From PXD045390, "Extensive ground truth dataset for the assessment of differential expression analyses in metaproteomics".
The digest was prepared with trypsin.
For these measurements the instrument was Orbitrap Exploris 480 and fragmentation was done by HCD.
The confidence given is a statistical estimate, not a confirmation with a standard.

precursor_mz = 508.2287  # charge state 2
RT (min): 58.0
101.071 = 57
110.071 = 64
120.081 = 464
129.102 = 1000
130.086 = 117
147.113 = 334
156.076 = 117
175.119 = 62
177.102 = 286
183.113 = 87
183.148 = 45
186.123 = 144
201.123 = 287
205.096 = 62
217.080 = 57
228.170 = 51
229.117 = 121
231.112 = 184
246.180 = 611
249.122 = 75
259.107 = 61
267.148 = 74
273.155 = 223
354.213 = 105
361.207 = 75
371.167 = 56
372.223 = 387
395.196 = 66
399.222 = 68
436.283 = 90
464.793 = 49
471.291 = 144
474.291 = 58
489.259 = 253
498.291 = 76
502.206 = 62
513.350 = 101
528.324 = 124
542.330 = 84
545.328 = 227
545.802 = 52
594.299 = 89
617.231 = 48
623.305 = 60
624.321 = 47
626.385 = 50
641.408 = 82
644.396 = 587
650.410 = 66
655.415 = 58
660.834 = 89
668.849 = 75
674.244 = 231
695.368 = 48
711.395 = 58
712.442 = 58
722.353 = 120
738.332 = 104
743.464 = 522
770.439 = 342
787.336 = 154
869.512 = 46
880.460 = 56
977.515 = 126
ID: EVLGDMSGAH
Probability: 90%
Calculated mass: 1014.4440 Da; Precursor error: -1.2 ppm; Neutral mass: 1014.443 Da; Stretches of unproven order: E1-V2, L3-G4, S7-A9
Annotation:
110.071,imm(H)
156.076,y1+
201.123,a2+
229.117,b2+
371.167,y4+
399.222,b4+
502.206,y5+
617.231,y6+
787.336,y8+
Probable co-eluting peptide: GFDDLPDDHPLKR [z=3] - y1+ 175.119, b2+ 205.096, y4+ 513.350, y5+ 650.410, y7+ 880.460, y8+ 977.515